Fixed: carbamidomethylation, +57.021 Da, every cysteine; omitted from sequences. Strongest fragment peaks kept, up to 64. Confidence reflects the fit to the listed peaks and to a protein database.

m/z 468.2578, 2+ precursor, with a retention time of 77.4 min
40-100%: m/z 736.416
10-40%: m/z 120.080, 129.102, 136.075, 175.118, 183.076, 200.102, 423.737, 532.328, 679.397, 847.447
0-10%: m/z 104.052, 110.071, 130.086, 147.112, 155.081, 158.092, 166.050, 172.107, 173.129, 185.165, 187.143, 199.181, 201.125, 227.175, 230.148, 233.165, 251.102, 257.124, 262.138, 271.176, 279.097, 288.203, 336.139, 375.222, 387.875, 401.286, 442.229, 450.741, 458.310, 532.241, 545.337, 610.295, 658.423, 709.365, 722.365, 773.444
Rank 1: AQGFMLLR [0.99]
Mods: none; Molecular formula: C42H70N12O10S; Monoisotopic mass: 934.5059 Da; Backbone bonds with an ion: 6 of 7; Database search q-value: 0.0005; Measured neutral mass: 934.501 Da; Cleavage: one end was not made by the enzyme; Order taken from the database: A1-Q2
Peak identities: 175.118 y1 +R; 288.203 y2 +L; 401.286 y3 +L; 532.328 y4 +M; 679.397 y5 +F; 736.416 y6 +G; 200.102 b2 +AQ; 257.124 b3 +G; 158.092 y1-NH3; 271.176 y2-NH3; 847.447 y7-NH3; 183.076 b2-NH3; 172.107 a2; 199.181 LL-CO internal; 227.175 LL internal; 336.139 GFM internal; 104.052 immonium M; 120.080 immonium F

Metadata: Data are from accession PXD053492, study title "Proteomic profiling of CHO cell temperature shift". In terms of species, the sample is from Cricetulus griseus. Sample details: strain: CHO-K1 (monoclonal antibody producing); material: cells; medium: SFM-II; treatment: temperature shift to 31 °C. Protein cleavage by trypsin. The instrument in this experiment was Orbitrap Eclipse; ions were fragmented by HCD.